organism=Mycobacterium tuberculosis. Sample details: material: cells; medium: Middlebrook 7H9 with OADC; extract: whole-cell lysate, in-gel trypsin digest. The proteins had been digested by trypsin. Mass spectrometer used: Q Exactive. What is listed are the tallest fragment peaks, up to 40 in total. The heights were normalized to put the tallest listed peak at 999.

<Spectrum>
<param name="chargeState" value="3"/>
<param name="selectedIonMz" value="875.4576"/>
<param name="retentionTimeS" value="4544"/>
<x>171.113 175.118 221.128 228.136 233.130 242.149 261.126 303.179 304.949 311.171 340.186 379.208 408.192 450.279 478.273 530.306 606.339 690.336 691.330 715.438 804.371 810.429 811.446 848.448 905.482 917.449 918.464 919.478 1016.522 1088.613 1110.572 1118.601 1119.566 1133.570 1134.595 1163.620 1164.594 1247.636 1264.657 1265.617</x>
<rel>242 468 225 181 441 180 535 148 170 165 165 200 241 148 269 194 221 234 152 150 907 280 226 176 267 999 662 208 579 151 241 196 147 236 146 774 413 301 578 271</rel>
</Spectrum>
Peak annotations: 171.11 (b2); 175.12 (y1); 228.14 (int NL); 242.15 (b3); 303.18 (y2); 379.21 (b4); 450.28 (a5); 478.27 (b5); 530.31 (y4); 606.34 (b7); 690.34 (y5); 804.37 (y6); 848.45 (b9); 905.48 (b10); 917.45 (y7); 1016.52 (y8); 1163.62 (y9); 1247.64 (b13); 1264.66 (y10)
Putative peptide: GLAHVGALEGLDNLTFVINC[+57.0215]NLQR
Confidence: high, 99%
Modifications: carbamidomethylation on C20 | Elemental formula: C114H186N34O35S | Calculated mass: 2623.3541 Da | Precursor error: -1.2 ppm | Matched intensity: 57% | Cleavages seen: 17 of 23 | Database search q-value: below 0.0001 | From protein: Pyruvate dehydrogenase E1 component (aceE, P9WIS9) | Protein positions: 270-293 | Precursor neutral mass: 2623.351 Da